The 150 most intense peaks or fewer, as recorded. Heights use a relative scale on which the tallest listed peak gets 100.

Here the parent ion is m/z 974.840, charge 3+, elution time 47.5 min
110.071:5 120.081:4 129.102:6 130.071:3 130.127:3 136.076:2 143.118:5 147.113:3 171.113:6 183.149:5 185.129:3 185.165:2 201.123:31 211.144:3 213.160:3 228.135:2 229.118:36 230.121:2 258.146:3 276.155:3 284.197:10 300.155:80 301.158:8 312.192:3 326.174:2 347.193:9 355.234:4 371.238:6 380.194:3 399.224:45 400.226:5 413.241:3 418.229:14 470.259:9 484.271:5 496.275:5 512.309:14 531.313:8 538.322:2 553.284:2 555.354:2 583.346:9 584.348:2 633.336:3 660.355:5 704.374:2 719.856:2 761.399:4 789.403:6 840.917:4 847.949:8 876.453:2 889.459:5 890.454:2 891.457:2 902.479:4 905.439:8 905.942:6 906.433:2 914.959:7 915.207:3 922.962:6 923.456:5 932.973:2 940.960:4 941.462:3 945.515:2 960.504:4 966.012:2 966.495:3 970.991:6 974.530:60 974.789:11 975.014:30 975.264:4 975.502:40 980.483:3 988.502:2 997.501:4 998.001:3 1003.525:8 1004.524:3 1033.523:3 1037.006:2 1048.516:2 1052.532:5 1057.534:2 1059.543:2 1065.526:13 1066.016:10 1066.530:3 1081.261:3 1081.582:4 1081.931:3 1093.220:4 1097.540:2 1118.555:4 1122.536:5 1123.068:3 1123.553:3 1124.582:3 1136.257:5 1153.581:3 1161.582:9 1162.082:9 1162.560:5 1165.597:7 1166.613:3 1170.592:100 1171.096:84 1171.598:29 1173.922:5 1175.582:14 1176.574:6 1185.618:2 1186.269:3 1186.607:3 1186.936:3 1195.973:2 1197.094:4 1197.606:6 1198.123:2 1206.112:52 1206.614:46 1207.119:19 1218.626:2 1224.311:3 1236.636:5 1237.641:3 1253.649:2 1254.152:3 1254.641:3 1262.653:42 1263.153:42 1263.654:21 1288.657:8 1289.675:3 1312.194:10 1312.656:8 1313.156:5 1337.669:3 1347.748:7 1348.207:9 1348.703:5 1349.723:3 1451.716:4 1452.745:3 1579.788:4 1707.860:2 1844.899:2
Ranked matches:
* DIAVLAPIGLDHQQYLGDTLEEIAAEK, confident, 99%
Modified residues: none
Monoisotopic mass: 2921.5022 Da
Share of listed intensity explained: 68%
Cleavages seen: 24 of 26
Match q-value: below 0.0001
Organism: Akkermansia muciniphila
Precursor neutral mass: 2921.498 Da
Order not fixed by the main ion series: D1-I2, P7-I8
Peak labels: 110.071 imm H | 129.102 y1-H2O | 130.071 y2-NH3^2 | 136.076 imm Y | 143.118 internal-AV-CO | 147.113 y1 | 171.113 internal-AV | 183.149 internal-PI-CO | 185.129 internal-IA | 185.165 internal-VL-CO | 201.123 a2 | 211.144 internal-PI | 213.160 internal-VL | 229.118 b2 | 230.121 b2+i | 258.146 y2-H2O | 276.155 y2 | 284.197 internal-IAV | 300.155 b3 | 301.158 b3+i | 347.193 y3 | 355.234 internal-AVLA | 399.224 b4 | 400.226 b4+i | 418.229 y4 | 496.275 internal-PIGLD | 512.309 b5 | 531.313 y5 | 555.354 a6 | 583.346 b6 | 584.348 b6+i | 633.336 internal-PIGLDH | 660.355 y6 | 789.403 y7 | 902.479 y8 | 922.962 y16^2 | 923.456 y16^2+i | 960.504 b18^2 | 980.483 y17^2 | 1003.525 y9 | 1004.524 y9+i | 1037.006 y18^2 | 1065.526 y19^2 | 1118.555 y10 | 1123.068 b21-H2O^2 | 1123.553 b21-NH3^2 | 1161.582 y21-H2O^2 | 1162.082 y21-H2O^2+i | 1170.592 y21^2 | 1171.096 y21^2+i | 1171.598 y21^2+2i | 1175.582 y11 | 1197.094 y22-H2O^2 | 1197.606 y22-NH3^2 | 1206.112 y22^2 | 1206.614 y22^2+i | 1207.119 y22^2+2i | 1253.649 y23-H2O^2 | 1254.152 y23-H2O^2+i | 1262.653 y23^2 | 1263.153 y23^2+i | 1263.654 y23^2+2i | 1288.657 y12 | 1312.194 y24^2 | 1451.716 y13 | 1579.788 y14 | 1707.860 y15 | 1844.899 y16

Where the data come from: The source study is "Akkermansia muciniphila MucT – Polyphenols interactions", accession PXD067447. Sample species: Akkermansia muciniphila ATCC BAA-835. Experimental condition: strain: MucT (ATCC BAA-835); material: cells; medium: basal medium; treatment: vehicle control; time: 12 h. Enzyme: trypsin. Note that the data were acquired on Orbitrap Exploris 480 with HCD fragmentation.